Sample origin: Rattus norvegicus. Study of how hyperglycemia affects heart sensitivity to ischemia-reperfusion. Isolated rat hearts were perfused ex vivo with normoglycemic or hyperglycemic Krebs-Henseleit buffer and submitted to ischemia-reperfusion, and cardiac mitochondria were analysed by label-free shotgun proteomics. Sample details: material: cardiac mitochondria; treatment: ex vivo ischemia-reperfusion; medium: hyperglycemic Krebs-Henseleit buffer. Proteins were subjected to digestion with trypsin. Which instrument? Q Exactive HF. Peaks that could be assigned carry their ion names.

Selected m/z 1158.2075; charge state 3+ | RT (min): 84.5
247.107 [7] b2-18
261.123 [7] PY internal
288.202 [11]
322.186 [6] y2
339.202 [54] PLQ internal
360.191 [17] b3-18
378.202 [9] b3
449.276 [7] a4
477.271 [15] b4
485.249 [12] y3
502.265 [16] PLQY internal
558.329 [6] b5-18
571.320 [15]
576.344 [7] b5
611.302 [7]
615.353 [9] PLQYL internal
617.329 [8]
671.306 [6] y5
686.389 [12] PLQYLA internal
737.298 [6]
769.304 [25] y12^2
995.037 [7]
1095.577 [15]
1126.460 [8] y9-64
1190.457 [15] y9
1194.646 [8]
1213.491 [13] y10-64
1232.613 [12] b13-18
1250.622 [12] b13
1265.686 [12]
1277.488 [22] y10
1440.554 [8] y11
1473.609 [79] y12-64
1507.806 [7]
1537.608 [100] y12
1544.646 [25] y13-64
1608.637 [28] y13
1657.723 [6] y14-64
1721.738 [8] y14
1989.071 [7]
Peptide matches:
1) YTIVVSATASDAAPLQYLAPYSGC[+125.0477]SM[+15.9949]GEYFR (prob. 0.90)
Precursor error: +0.1 ppm
Bonds covered: 13 of 30
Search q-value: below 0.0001